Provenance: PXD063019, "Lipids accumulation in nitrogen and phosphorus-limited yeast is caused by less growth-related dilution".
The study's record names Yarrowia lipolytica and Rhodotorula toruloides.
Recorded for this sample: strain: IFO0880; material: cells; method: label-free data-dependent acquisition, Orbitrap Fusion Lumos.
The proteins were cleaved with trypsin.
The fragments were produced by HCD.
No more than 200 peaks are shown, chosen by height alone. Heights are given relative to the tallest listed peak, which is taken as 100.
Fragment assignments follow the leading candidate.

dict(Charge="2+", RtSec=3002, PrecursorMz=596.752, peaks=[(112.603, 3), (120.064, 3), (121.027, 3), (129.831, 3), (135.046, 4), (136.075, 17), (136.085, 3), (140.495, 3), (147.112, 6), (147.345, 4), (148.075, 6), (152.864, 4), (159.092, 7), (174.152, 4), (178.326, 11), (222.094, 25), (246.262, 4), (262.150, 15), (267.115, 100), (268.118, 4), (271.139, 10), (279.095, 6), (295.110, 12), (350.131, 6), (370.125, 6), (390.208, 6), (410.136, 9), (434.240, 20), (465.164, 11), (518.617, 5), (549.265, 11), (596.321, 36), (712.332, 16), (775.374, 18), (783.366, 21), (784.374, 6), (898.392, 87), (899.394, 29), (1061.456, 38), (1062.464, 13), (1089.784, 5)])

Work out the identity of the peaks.
147.112 = y1; 434.240 = y3; 549.265 = y4; 712.332 = y5; 783.366 = y6; 898.392 = y7; 1061.456 = y8; 295.110 = b2; 410.136 = b3; 267.115 = a2; 279.095 = int. YD; 350.131 = int. YDA; 465.164 = int. DAYD; 136.075 = immonium Y; 159.092 = immonium W; 268.118 = a2 isotope; 784.374 = y6 isotope; 899.394 = y7 isotope; 1062.464 = y8 isotope

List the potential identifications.
MYDAYDWTK
How sure: firm, 99%
Next best: none found